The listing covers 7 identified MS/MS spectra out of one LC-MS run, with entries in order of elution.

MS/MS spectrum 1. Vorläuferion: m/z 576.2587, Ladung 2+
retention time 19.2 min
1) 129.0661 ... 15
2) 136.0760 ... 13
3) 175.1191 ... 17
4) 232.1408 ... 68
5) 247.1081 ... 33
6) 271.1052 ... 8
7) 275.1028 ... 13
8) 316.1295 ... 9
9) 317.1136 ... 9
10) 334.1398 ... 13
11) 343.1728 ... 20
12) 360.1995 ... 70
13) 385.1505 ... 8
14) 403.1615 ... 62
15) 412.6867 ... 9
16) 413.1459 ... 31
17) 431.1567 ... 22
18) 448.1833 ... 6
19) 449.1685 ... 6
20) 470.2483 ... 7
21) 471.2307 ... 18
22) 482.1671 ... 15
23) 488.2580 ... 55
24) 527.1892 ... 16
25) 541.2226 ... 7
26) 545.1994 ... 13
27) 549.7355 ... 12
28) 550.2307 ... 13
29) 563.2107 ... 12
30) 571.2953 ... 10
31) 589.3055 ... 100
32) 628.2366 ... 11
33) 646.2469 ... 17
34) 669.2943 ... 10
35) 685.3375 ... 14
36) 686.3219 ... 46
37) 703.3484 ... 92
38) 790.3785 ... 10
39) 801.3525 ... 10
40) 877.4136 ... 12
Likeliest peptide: [-17.0265]-QYSSNTQQGR (confident)
Ion assignments:
  589.31 y5
  703.35 y6
  360.20 y3
  232.14 y2
  488.26 y4
  686.32 y6-NH3
  247.11 a2
  431.16 b4-H2O
  343.17 y3-NH3
  471.23 y4-NH3
  646.25 b6-H2O
  175.12 y1
  685.34 y6-H2O
  545.20 b5-H2O
  136.08 imm(Y)
  334.14 a3
  275.10 b2
  877.41 y8
  563.21 b5
  571.30 y5-H2O
  790.38 y7
  470.25 y4-H2O
  449.17 b4

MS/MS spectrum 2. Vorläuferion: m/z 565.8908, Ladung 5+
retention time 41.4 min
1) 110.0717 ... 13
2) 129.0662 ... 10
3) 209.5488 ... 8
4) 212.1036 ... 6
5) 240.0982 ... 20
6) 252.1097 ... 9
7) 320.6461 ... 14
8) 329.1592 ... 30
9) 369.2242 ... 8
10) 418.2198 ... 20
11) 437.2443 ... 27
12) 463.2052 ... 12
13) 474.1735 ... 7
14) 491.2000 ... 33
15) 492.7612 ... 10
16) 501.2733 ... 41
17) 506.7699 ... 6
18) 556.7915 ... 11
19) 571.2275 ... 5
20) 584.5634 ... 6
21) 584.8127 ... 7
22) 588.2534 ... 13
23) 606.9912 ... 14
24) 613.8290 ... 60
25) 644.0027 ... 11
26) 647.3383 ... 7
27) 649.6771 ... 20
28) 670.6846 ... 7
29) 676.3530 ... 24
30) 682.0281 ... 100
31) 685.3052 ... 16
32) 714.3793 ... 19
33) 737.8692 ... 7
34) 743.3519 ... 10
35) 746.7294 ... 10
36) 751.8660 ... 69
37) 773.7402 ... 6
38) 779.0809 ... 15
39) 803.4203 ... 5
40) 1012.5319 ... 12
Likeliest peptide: [-17.0265]-QQGGHPPPPQGRPQGPPQQGGHPRPPR (confident)
Ion assignments:
  682.03 y19³⁺
  751.87 b15²⁺
  613.83 y11²⁺
  501.27 y9²⁺
  491.20 b5
  437.24 y8²⁺
  240.10 b2
  649.68 y18³⁺
  714.38 y20³⁺
  685.31 b7
  779.08 y22³⁺
  606.99 y17³⁺
  588.25 b6
  110.07 imm(H)
  463.21 a5
  556.79 y10-NH3²⁺
  746.73 y21³⁺
  492.76 y9-NH3²⁺
  743.35 b15-NH3²⁺
  252.11 int(GGH)
  369.22 y3
  474.17 b5-NH3
  212.10 a2
  803.42 y15²⁺
  571.23 b6-NH3

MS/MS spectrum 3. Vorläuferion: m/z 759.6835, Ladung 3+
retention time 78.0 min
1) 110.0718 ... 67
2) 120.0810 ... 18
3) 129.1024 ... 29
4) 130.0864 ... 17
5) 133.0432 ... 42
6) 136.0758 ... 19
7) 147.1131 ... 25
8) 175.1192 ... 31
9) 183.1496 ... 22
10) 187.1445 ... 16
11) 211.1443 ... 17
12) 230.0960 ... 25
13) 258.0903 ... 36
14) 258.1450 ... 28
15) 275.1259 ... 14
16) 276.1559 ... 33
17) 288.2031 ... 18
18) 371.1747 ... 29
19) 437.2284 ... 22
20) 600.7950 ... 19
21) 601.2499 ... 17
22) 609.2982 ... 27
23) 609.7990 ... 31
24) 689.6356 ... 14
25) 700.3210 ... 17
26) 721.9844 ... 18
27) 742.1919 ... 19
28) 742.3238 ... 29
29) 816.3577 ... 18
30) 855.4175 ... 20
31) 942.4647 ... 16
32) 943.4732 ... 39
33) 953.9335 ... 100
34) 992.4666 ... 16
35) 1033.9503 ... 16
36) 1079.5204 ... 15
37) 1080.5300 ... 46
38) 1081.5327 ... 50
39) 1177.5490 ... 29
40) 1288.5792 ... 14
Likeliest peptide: LPC[+57.0215]PGTC[+57.0215]SVQGGAHISTYDEK (probable)
Ion assignments:
  953.93 y18²⁺
  110.07 imm(H)
  133.04 imm(C(cam))
  258.09 int(PC[+57.0215])
  276.16 y2
  129.10 y1-H2O
  371.17 b3
  1177.55 y11
  742.32 y6
  258.15 y2-H2O
  230.10 int(PC[+57.0215]-CO)
  147.11 y1
  183.15 a2
  855.42 y7
  136.08 imm(Y)
  721.98 y20³⁺
  130.09 y1-NH3
  211.14 b2
  992.47 y8
  1033.95 y19²⁺
  1288.58 y12-NH3
  689.64 y19³⁺

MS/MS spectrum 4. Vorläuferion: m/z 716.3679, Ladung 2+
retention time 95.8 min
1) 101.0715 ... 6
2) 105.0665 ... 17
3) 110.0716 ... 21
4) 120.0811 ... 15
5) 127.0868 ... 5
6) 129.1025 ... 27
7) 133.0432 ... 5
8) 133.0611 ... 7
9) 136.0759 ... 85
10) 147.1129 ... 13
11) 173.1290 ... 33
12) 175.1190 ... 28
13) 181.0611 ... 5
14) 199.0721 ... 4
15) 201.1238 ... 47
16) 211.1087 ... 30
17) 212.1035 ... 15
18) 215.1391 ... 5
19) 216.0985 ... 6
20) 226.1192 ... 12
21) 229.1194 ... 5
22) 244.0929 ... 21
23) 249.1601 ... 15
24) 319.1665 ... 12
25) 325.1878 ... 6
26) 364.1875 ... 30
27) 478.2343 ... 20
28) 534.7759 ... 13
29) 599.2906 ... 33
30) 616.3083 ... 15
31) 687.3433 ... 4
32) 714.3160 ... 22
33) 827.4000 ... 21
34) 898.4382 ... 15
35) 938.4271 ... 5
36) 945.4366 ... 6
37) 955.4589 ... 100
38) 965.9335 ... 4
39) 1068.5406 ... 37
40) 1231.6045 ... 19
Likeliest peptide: SLYLGALDHTADR (confident)
Ion assignments:
  955.46 y9
  136.08 imm(Y)
  201.12 b2
  1068.54 y10
  599.29 y5
  173.13 a2
  364.19 b3
  175.12 y1
  714.32 y6
  827.40 y7
  110.07 imm(H)
  478.23 y9²⁺
  1231.60 y11
  616.31 y11²⁺
  898.44 y8
  534.78 y10²⁺
  229.12 int(LD)
  938.43 y9-NH3

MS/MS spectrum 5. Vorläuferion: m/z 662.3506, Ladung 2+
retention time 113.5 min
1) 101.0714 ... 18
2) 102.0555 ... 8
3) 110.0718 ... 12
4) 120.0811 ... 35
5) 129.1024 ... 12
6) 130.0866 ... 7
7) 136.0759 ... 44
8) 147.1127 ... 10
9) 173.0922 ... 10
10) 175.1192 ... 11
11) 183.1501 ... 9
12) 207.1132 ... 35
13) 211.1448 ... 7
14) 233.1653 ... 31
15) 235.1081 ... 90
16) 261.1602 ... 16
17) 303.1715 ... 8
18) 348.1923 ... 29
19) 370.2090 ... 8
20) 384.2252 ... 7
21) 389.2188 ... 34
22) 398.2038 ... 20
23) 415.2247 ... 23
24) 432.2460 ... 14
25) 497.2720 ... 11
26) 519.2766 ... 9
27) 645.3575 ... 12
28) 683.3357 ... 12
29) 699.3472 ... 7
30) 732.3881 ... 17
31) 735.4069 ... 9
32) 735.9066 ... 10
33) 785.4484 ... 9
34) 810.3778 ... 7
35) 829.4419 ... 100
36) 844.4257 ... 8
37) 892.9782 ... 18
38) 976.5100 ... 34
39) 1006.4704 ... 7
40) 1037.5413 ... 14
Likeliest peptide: YAIFPSGGVVADK (confident)
Ion assignments:
  829.44 y9
  235.11 b2
  136.08 imm(Y)
  207.11 a2
  120.08 imm(F)
  976.51 y10
  233.17 int(IF-CO)
  348.19 b3
  415.22 y9²⁺
  398.20 int(PSGGV)
  732.39 y8
  261.16 int(IF)
  432.25 y4
  129.10 y1-H2O
  645.36 y7
  497.27 int(PSGGVV)
  147.11 y1
  130.09 y1-NH3

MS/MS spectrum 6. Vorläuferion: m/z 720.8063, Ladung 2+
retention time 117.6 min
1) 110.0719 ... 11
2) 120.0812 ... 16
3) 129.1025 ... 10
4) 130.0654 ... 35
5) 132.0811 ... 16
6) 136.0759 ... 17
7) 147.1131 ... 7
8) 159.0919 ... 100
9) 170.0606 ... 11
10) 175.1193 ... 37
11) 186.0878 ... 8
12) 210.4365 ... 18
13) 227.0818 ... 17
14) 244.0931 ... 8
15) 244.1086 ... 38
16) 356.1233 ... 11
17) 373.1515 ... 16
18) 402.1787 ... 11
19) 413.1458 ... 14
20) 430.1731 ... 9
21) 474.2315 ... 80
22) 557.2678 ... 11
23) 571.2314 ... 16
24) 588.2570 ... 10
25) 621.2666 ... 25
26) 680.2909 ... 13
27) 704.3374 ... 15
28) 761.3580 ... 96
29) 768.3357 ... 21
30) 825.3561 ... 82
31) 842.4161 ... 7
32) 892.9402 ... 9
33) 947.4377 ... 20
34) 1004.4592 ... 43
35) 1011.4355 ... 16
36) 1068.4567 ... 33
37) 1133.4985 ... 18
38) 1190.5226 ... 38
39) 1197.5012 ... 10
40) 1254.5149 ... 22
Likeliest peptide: WGEGWGFM[+15.9949]PSDR (confident)
Ion assignments:
  159.09 imm(W)
  761.36 y7-CH4SO
  825.36 y7
  474.23 y4
  1004.46 y9-CH4SO
  244.11 b2
  1190.52 y11-CH4SO
  175.12 y1
  1068.46 y9
  621.27 y5
  1254.51 y11
  768.34 y6
  947.44 y8-CH4SO
  1133.50 y10-CH4SO
  120.08 imm(F)
  373.15 b3
  1011.44 y8
  704.34 y6-CH4SO
  557.27 y5-CH4SO
  402.18 a4
  1197.50 y10
  430.17 b4
  244.09 int(GEG)

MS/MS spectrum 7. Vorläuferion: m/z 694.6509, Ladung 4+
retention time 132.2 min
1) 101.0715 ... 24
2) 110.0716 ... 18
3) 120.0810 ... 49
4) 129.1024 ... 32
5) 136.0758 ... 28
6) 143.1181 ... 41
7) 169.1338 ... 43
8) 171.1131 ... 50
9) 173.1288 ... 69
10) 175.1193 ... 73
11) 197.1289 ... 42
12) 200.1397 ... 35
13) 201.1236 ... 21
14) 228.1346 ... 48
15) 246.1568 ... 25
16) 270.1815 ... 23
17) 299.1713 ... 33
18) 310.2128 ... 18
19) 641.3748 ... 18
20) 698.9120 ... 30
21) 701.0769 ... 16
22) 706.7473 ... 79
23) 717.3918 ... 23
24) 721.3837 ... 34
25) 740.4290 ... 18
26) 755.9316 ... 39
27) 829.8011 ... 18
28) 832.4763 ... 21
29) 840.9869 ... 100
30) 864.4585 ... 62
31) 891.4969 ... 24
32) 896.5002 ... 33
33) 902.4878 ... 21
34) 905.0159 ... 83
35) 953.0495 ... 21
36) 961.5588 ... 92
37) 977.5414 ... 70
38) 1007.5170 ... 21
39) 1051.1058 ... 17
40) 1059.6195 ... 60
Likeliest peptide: GLVQGTTPVLQGLNGAVFRPEVPLRR isolated at M+1 (probable)
Ion assignments:
  840.99 y15²⁺
  961.56 y17²⁺
  905.02 y16²⁺
  706.75 y19³⁺
  175.12 y1
  1059.62 y19²⁺
  171.11 b2
  120.08 imm(F)
  228.13 int(VQ)
  169.13 int(PV-CO)
  197.13 int(PV)
  143.12 a2
  755.93 y13²⁺
  200.14 int(VQ-CO)
  896.50 y16-NH3²⁺
  299.17 int(LQG)
  698.91 y12²⁺
  101.07 imm(Q)
  270.18 b3
  953.05 y17-NH3²⁺
  832.48 y15-NH3²⁺
  740.43 y20³⁺
  641.37 y17³⁺
  310.21 int(PVL)
  1051.11 y19-NH3²⁺

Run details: The biological material was derived from Homo sapiens. The study compares the metaproteome (human and bacterial proteins) of chewing-stimulated saliva from patients with periodontitis, patients with dental caries and orally healthy individuals, with 10 subjects per group. Each saliva sample was analysed once by shotgun proteomics. The sample: material: stimulated saliva; extract: LysC and trypsin digest; method: nano-LC C18 reversed phase, Q Exactive HF, top12 DDA HCD. Precursor fragmentation: HCD.